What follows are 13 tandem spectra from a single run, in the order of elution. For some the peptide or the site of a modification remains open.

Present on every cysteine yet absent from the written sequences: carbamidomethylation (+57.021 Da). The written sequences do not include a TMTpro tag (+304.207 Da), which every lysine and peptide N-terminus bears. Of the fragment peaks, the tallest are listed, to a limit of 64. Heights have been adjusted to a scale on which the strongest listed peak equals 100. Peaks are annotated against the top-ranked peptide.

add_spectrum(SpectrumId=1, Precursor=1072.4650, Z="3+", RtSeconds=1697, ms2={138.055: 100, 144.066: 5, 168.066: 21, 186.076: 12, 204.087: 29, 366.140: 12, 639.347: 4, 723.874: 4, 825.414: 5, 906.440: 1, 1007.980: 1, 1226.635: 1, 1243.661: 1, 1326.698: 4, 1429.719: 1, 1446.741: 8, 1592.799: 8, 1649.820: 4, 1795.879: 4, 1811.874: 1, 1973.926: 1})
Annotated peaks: no assignments
Proposed peptides: no reliable match
Measured neutral mass: 3214.373 Da

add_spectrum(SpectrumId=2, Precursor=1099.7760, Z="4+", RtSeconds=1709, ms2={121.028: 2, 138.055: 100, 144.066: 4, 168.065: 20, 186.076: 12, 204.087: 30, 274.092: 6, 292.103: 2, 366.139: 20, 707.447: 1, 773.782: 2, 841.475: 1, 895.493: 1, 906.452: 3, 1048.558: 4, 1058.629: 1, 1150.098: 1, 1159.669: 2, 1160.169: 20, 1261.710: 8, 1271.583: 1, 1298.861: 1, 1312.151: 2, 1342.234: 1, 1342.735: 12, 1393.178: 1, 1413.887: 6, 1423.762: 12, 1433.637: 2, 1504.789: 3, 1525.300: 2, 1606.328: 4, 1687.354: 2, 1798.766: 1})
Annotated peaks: [(1298.86, "b3"), (1413.89, "b4"), (707.45, "b4²⁺"), (138.06, "oxonium HexNAc fragment"), (144.07, "oxonium HexNAc fragment"), (168.07, "oxonium HexNAc-2H2O"), (186.08, "oxonium HexNAc-H2O"), (204.09, "oxonium HexNAc"), (274.09, "oxonium NeuAc-H2O"), (292.10, "oxonium NeuAc"), (366.14, "oxonium HexHexNAc"), (773.78, "Y1³⁺"), (841.48, "Y2³⁺"), (895.49, "Y3³⁺"), (1058.63, "Y0²⁺"), (1160.17, "Y1²⁺"), (1261.71, "Y2²⁺"), (1342.74, "Y3²⁺"), (1423.76, "Y4²⁺"), (1504.79, "Y5²⁺")]
Proposed peptides:
1. KKEDALN[Glycan:HexNAc5Hex6NeuAc1]ETR picked at isotope +1 [highly likely, 90%]
PTMs: an N-glycan of composition HexNAc5Hex6NeuAc1 on N7 | Measured neutral mass: 4395.075 Da (M+1 peak)

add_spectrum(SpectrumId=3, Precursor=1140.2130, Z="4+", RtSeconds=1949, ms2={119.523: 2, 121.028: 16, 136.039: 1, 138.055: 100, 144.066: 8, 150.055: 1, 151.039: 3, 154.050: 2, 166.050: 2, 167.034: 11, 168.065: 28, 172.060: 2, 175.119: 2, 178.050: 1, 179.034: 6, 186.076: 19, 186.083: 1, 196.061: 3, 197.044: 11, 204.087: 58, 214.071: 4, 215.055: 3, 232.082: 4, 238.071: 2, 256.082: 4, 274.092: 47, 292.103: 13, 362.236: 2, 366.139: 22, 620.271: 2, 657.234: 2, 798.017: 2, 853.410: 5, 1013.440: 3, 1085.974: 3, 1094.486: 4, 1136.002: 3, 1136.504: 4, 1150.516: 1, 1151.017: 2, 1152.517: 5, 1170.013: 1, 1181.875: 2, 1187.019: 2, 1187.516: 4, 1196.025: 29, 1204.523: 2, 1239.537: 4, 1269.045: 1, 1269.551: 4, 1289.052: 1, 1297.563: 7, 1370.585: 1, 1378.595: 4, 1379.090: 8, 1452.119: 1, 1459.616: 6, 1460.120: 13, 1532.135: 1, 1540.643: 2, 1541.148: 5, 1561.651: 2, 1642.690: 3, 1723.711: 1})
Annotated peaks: [(175.12, "y1"), (853.41, "y7"), (1013.44, "y8"), (1239.54, "y10"), (620.27, "y10²⁺"), (362.24, "b1"), (138.06, "oxonium HexNAc fragment"), (144.07, "oxonium HexNAc fragment"), (168.07, "oxonium HexNAc-2H2O"), (186.08, "oxonium HexNAc-H2O"), (204.09, "oxonium HexNAc"), (274.09, "oxonium NeuAc-H2O"), (292.10, "oxonium NeuAc"), (366.14, "oxonium HexHexNAc"), (657.23, "oxonium HexHexNAcNeuAc"), (1094.49, "Y0²⁺"), (1196.03, "Y1²⁺"), (1269.05, "Y1+Fuc²⁺"), (1297.56, "Y2²⁺"), (1370.59, "Y2+Fuc²⁺"), (1378.60, "Y3²⁺"), (1459.62, "Y4²⁺"), (1540.64, "Y5²⁺"), (1379.09, "Y3²⁺ isotope"), (1460.12, "Y4²⁺ isotope"), (1541.15, "Y5²⁺ isotope")]
Proposed peptides:
1. GPNCSEPECPGNCHLR carrying about 2368 Da of N-glycan of unsettled composition, taking the precursor as the M+2 isotope peak [highly likely, 90%]
Measured neutral mass: 4556.823 Da

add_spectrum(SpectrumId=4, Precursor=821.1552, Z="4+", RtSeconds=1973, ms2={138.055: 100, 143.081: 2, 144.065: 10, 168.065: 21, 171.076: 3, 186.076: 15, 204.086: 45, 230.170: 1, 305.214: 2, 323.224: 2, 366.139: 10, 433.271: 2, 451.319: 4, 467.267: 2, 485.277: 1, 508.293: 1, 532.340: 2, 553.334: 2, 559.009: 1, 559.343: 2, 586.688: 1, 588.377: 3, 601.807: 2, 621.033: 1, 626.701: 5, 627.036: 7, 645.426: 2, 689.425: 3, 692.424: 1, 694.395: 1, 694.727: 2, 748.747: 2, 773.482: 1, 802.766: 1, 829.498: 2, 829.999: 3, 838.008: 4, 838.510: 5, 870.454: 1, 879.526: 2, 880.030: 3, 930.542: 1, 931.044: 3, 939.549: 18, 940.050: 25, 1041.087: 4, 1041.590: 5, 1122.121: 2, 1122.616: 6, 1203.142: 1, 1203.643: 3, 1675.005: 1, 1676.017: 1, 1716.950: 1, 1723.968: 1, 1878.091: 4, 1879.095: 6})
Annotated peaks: [(451.32, "y1"), (588.38, "y2"), (689.43, "y3"), (433.27, "b1"), (532.34, "b2"), (645.43, "b3"), (773.48, "b4"), (138.06, "oxonium HexNAc fragment"), (144.07, "oxonium HexNAc fragment"), (168.07, "oxonium HexNAc-2H2O"), (186.08, "oxonium HexNAc-H2O"), (204.09, "oxonium HexNAc"), (366.14, "oxonium HexHexNAc"), (559.01, "Y0³⁺"), (626.70, "Y1³⁺"), (694.40, "Y2³⁺"), (838.01, "Y0²⁺"), (939.55, "Y1²⁺"), (1041.09, "Y2²⁺"), (1122.12, "Y3²⁺"), (1203.14, "Y4²⁺"), (1675.01, "Y0"), (1878.09, "Y1"), (305.21, "intact tag"), (559.34, "Y0³⁺ isotope"), (627.04, "Y1³⁺ isotope"), (694.73, "Y2³⁺ isotope"), (838.51, "Y0²⁺ isotope"), (940.05, "Y1²⁺ isotope"), (1041.59, "Y2²⁺ isotope"), (1203.64, "Y4²⁺ isotope"), (1676.02, "Y0 isotope"), (1879.10, "Y1 isotope")]
Proposed peptides:
1. QVIQNVTHK, glycosylated (about 1607 Da of glycan, composition uncertain) [highly likely, 90%]
Measured neutral mass: 3280.592 Da

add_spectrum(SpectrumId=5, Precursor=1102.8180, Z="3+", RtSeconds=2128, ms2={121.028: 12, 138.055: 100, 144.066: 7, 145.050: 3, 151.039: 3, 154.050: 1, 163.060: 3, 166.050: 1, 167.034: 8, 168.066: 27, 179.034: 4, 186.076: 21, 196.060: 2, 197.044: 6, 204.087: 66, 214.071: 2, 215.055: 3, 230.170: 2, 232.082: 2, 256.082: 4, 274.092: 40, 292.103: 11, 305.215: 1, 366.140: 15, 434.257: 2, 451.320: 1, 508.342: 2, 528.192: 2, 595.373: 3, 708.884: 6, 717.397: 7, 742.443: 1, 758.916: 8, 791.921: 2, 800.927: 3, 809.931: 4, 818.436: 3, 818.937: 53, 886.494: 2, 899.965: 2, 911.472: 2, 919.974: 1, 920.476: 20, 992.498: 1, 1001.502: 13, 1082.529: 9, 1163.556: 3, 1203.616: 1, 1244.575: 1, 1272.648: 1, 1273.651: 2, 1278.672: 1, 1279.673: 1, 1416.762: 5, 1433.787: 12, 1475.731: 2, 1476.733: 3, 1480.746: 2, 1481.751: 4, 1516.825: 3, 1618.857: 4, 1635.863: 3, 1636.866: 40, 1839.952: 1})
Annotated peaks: [(451.32, "y1"), (508.34, "y2"), (595.37, "y3"), (742.44, "y4"), (886.49, "y6"), (434.26, "b1"), (138.06, "oxonium HexNAc fragment"), (144.07, "oxonium HexNAc fragment"), (168.07, "oxonium HexNAc-2H2O"), (186.08, "oxonium HexNAc-H2O"), (204.09, "oxonium HexNAc"), (274.09, "oxonium NeuAc-H2O"), (292.10, "oxonium NeuAc"), (366.14, "oxonium HexHexNAc"), (528.19, "oxonium Hex2HexNAc"), (717.40, "Y0²⁺"), (818.94, "Y1²⁺"), (920.48, "Y2²⁺"), (1001.50, "Y3²⁺"), (1082.53, "Y4²⁺"), (1163.56, "Y5²⁺"), (1433.79, "Y0"), (1636.87, "Y1"), (1839.95, "Y2"), (305.22, "intact tag")]
Proposed peptides:
1. EN[Glycan:HexNAc3Hex6NeuAc1]GSFSGK [highly likely, 90%]
PTMs: an N-glycan of composition HexNAc3Hex6NeuAc1 on N2 | Measured neutral mass: 3305.432 Da

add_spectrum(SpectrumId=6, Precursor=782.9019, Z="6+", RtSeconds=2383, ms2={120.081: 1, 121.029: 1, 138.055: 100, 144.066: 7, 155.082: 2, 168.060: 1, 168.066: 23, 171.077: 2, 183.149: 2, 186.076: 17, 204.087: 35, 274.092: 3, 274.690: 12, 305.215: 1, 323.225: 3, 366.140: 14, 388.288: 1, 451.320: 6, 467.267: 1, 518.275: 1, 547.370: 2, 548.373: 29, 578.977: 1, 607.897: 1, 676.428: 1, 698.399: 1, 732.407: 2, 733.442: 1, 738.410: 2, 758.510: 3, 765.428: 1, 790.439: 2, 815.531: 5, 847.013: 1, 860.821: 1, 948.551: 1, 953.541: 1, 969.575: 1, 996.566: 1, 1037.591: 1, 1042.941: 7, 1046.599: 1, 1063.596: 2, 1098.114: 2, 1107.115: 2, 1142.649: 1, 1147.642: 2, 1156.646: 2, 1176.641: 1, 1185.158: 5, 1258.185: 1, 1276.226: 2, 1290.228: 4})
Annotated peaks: no assignments
Proposed peptides: not identified
Measured neutral mass: 4691.368 Da

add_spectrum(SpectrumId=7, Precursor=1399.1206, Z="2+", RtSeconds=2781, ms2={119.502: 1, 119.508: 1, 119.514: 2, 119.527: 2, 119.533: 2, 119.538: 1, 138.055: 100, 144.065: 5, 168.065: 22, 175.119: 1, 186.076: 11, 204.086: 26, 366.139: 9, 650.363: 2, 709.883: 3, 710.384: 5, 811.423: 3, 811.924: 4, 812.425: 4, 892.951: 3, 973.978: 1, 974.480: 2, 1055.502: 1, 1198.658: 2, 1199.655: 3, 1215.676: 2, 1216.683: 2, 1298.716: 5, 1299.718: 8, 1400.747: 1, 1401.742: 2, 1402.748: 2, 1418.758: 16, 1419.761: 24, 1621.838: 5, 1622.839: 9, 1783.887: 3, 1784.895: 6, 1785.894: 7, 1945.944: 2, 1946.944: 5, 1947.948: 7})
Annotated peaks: no assignments
Proposed peptides: unidentified
Measured neutral mass: 2796.227 Da

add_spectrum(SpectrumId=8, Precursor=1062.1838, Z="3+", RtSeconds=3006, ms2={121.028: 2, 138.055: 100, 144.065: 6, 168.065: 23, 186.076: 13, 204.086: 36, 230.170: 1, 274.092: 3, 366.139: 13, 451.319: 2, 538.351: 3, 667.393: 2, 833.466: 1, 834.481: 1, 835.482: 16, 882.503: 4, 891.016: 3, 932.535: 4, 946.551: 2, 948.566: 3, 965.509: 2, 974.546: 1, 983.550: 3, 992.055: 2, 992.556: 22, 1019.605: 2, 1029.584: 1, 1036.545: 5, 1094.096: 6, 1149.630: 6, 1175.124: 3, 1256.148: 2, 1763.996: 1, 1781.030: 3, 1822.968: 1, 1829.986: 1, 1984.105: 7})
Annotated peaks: [(451.32, "y1"), (538.35, "y2"), (667.39, "y3"), (835.48, "y5"), (948.57, "y6"), (1019.61, "y7"), (833.47, "b5"), (946.55, "b6"), (138.06, "oxonium HexNAc fragment"), (144.07, "oxonium HexNAc fragment"), (168.07, "oxonium HexNAc-2H2O"), (186.08, "oxonium HexNAc-H2O"), (204.09, "oxonium HexNAc"), (366.14, "oxonium HexHexNAc"), (891.02, "Y0²⁺"), (992.56, "Y1²⁺"), (1094.10, "Y2²⁺"), (1175.12, "Y3²⁺"), (1256.15, "Y4²⁺"), (1781.03, "Y0"), (1984.11, "Y1")]
Proposed peptides:
1. NETLALPAESK with an N-glycan of about 1404 Da, composition not settled [highly likely, 90%]
Measured neutral mass: 3183.530 Da

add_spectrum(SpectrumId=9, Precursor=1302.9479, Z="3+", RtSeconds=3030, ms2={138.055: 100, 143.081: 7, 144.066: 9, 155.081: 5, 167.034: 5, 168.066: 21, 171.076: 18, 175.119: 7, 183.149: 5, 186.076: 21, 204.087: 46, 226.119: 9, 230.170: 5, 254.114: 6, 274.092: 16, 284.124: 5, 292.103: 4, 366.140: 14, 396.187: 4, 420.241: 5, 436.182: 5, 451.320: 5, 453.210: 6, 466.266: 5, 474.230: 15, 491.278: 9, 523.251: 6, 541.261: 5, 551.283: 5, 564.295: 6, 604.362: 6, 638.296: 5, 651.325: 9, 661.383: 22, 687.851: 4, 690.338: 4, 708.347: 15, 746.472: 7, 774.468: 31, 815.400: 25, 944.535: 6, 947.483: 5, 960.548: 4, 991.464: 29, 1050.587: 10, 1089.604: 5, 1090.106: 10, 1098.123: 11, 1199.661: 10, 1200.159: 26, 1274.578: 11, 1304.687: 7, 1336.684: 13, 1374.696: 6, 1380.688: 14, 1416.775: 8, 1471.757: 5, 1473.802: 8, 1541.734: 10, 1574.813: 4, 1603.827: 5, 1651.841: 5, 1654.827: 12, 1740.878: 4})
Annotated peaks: no assignments
Proposed peptides: none found
Measured neutral mass: 3905.822 Da

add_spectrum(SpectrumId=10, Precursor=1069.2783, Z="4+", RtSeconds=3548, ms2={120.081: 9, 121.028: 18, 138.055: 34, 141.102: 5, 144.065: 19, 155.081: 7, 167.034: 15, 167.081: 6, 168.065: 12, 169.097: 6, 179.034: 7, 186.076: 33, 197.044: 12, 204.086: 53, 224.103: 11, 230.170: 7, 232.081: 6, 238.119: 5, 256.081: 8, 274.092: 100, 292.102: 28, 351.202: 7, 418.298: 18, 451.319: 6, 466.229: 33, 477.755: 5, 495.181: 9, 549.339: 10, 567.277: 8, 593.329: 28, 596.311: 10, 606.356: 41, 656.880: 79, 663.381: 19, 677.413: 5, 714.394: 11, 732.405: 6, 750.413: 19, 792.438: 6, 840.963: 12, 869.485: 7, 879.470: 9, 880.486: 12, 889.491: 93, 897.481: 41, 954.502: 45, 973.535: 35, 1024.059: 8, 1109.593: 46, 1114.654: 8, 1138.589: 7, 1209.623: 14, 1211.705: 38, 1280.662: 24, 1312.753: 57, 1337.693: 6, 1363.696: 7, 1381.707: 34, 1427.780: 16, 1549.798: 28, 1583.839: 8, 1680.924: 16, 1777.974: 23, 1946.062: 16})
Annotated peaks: [(451.32, "y1"), (677.41, "y3"), (1114.65, "y7"), (1211.71, "y8"), (606.36, "y8²⁺"), (1312.75, "y9"), (656.88, "y9²⁺"), (1427.78, "y10"), (714.39, "y10²⁺"), (792.44, "y12²⁺"), (1680.92, "y13"), (840.96, "y13²⁺"), (1777.97, "y14"), (889.49, "y14²⁺"), (593.33, "y14³⁺"), (1946.06, "y16"), (973.54, "y16²⁺"), (1024.06, "y17²⁺"), (418.30, "b1"), (549.34, "b2"), (663.38, "b3"), (750.41, "b4"), (897.48, "b5"), (954.50, "b6"), (1138.59, "b8"), (1209.62, "b9"), (1280.66, "b10"), (1381.71, "b11"), (1549.80, "b13"), (880.49, "y14-H2O²⁺"), (732.41, "b4-H2O"), (879.47, "b5-H2O"), (1363.70, "b11-H2O"), (869.49, "a5"), (138.06, "oxonium HexNAc fragment"), (144.07, "oxonium HexNAc fragment"), (168.07, "oxonium HexNAc-2H2O"), (186.08, "oxonium HexNAc-H2O"), (204.09, "oxonium HexNAc"), (274.09, "oxonium NeuAc-H2O"), (292.10, "oxonium NeuAc"), (1109.59, "Y0³⁺"), (141.10, "internal PA-CO"), (155.08, "internal GP"), (169.10, "internal PA"), (351.20, "internal PPGV"), (466.23, "internal PPGVD"), (567.28, "internal PPGVDT"), (120.08, "immonium F")]
Proposed peptides:
1. IMNSFGPSAATPAPPGVDTPPPSRPEK with O-linked sugar of composition HexNAc1Hex1NeuAc2 (+947.323 Da); the site is not settled [highly likely, 90%]
Measured neutral mass: 4273.084 Da

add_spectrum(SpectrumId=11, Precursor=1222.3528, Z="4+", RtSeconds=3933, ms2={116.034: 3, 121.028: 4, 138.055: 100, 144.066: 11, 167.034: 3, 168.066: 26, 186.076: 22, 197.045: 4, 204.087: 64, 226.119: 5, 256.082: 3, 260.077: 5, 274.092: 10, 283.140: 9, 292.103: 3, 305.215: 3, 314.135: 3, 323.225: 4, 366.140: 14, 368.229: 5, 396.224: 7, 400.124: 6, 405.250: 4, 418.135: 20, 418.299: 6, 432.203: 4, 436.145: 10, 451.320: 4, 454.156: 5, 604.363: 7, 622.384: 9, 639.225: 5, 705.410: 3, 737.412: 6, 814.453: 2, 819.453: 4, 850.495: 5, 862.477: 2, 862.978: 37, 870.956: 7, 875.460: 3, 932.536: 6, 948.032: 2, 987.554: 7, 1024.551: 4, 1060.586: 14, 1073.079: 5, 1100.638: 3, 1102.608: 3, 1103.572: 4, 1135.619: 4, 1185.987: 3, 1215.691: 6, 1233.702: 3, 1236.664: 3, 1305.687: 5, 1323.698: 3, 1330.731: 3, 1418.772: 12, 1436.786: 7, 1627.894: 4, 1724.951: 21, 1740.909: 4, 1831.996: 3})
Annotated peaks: no assignments
Proposed peptides: no peptide assigned
Measured neutral mass: 4885.382 Da

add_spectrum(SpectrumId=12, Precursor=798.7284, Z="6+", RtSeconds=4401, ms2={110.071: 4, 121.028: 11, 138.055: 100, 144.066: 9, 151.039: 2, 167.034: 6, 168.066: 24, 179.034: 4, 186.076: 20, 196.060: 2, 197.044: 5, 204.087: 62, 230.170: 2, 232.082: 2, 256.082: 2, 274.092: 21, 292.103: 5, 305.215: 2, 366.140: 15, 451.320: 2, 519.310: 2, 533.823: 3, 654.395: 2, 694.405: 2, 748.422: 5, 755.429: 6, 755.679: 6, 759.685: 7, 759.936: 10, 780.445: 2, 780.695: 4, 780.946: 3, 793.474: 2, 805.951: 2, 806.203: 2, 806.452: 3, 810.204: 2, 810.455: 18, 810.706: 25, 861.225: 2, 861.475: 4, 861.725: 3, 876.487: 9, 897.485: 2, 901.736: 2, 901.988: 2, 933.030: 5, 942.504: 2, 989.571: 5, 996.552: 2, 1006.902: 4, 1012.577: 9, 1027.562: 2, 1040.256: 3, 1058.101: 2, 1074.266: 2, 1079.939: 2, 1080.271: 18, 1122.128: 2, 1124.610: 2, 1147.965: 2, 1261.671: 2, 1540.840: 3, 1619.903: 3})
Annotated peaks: [(451.32, "y1"), (694.41, "y3"), (793.47, "y4"), (519.31, "b2"), (533.82, "b4²⁺"), (654.40, "b6²⁺"), (876.49, "b10²⁺"), (933.03, "b11²⁺"), (989.57, "b12²⁺"), (1058.10, "b13²⁺"), (1122.13, "b14²⁺"), (748.42, "b14³⁺"), (1619.90, "b9-NH3"), (810.46, "b9-NH3²⁺"), (138.06, "oxonium HexNAc fragment"), (144.07, "oxonium HexNAc fragment"), (168.07, "oxonium HexNAc-2H2O"), (186.08, "oxonium HexNAc-H2O"), (204.09, "oxonium HexNAc"), (274.09, "oxonium NeuAc-H2O"), (292.10, "oxonium NeuAc"), (366.14, "oxonium HexHexNAc"), (759.69, "Y0⁴⁺"), (861.23, "Y2⁴⁺"), (901.74, "Y3⁴⁺"), (1012.58, "Y0³⁺"), (1080.27, "Y1³⁺"), (1147.97, "Y2³⁺"), (110.07, "immonium H"), (305.22, "intact tag"), (759.94, "Y0⁴⁺ isotope"), (861.48, "Y2⁴⁺ isotope"), (861.73, "Y2⁴⁺ 2nd isotope"), (901.99, "Y3⁴⁺ isotope")]
Proposed peptides:
1. VDKDLQSLEDILHQVEN[Glycan:HexNAc4Hex4NeuAc1]K [highly likely, 90%]
PTMs: an N-glycan of composition HexNAc4Hex4NeuAc1 on N17 | Measured neutral mass: 4786.327 Da

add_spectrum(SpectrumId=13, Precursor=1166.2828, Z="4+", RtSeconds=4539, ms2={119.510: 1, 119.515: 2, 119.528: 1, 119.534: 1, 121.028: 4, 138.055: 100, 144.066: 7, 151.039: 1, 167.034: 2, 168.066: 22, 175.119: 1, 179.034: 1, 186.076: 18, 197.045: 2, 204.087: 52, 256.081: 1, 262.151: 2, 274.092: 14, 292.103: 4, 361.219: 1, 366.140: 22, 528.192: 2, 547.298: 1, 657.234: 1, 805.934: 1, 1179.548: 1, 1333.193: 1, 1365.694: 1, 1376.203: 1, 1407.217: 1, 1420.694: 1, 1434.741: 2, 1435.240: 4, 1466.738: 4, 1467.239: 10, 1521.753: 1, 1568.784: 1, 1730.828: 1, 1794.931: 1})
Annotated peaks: no assignments
Proposed peptides: none found
Measured neutral mass: 4661.102 Da

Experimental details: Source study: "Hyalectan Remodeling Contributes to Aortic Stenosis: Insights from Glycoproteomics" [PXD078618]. The sample material stems from Homo sapiens. Proteolysis was carried out with trypsin. The instrument in this experiment was Orbitrap Ascend; ions were fragmented by HCD.